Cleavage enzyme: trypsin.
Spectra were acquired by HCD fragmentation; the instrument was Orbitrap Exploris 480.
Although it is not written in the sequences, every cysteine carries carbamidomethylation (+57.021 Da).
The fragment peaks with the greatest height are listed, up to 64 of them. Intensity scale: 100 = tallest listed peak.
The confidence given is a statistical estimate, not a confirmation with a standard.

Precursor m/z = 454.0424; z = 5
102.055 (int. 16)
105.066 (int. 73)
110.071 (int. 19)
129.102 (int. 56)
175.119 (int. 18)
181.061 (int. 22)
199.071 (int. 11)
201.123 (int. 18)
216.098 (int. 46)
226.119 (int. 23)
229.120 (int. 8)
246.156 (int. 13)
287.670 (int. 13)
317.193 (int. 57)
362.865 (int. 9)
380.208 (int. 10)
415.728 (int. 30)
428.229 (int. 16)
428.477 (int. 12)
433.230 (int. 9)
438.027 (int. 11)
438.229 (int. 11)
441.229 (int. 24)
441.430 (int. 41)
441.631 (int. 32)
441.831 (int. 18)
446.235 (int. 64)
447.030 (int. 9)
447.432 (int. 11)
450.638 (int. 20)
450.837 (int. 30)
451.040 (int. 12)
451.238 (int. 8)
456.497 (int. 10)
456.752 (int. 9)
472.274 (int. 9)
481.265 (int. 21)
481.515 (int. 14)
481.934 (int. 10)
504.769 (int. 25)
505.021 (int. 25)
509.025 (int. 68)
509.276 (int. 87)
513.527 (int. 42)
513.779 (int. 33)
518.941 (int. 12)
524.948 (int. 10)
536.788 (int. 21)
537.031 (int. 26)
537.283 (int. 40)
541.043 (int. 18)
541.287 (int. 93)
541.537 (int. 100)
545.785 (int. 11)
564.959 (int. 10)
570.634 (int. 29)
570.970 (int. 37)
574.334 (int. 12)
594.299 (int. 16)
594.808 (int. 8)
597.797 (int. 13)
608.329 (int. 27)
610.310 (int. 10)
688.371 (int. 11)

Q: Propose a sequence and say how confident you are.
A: SQEVIHEKKDEIAANKEAAR
Match probability: 99%

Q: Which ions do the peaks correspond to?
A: 175.119 y1, 246.156 y2, 317.193 y3, 446.235 y4, 574.334 y5, 287.670 y5++, 688.371 y6, 380.208 y7++, 415.728 y8++, 472.274 y9++, 536.788 y10++, 594.299 y11++, 481.934 y13+++, 524.948 y14+++, 570.634 y15+++, 608.329 y16+++, 216.098 b2, 564.959 b15+++, 428.229 y4-H2O, 199.071 b2-NH3, 450.638 p-NH3^5, 102.055 imm E, 110.071 imm H, 450.837 p-NH3^5 iso1, 451.040 p-NH3^5 iso2, 451.238 p-NH3^5 iso3, 570.970 y15+++ iso1

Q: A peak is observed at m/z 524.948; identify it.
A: The ion at m/z 524.948 is y14+++, corresponding to the last 14 residues (EKKDEIAANKEAAR), charge 3+.

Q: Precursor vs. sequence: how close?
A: The calculated m/z is 454.0415, so the error is +1.9 ppm.